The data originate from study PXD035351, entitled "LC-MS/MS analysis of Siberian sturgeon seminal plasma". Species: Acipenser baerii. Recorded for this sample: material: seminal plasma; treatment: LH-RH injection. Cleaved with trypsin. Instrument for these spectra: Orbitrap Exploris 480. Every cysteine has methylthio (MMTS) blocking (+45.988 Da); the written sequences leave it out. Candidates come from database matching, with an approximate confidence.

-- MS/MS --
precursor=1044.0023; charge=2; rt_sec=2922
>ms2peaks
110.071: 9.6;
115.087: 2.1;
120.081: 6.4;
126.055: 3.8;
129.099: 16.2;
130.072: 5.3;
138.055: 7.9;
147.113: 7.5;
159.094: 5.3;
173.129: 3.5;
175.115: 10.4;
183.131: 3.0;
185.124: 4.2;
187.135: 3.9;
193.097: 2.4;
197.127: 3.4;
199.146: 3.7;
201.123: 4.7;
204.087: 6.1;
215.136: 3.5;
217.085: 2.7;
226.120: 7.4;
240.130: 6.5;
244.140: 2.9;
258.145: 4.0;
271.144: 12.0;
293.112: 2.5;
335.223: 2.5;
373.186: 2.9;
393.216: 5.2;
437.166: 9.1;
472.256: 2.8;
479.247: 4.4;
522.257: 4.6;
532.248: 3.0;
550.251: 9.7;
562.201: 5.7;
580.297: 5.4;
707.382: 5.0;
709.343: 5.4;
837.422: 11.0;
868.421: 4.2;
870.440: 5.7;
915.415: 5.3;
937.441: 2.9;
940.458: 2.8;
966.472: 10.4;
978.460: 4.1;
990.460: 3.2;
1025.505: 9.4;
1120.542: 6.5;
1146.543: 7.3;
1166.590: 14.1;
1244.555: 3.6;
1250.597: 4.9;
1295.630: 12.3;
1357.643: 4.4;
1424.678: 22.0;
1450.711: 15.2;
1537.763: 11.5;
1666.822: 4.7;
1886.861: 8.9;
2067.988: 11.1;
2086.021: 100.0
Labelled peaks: y1 = 147.113 | a2 = 173.129 | b2 = 201.123 | b3-18 = 240.130 | b3 = 258.145 | int(SGYE) = 437.166 | y5 = 479.247 | a5 = 522.257 | b5-18 = 532.248 | b5 = 550.251 | y6 = 580.297 | y7 = 709.343 | y8 = 837.422 | y9 = 966.472 | y18-18^2 = 978.460 | y11 = 1166.590 | b11 = 1250.597 | y12 = 1295.630 | y13 = 1424.678 | y14 = 1537.763 | y15 = 1666.822 | y17 = 1886.861
Possible identities:
1) ISGYEIEESIEKETSGSTK	almost certain, 99%
Mods: none | Formula: C88H143N21O37 | Error: -2.6 ppm | Share of listed intensity explained: 34% | Bonds covered: 13 of 18 | Neutral mass: 2085.990 Da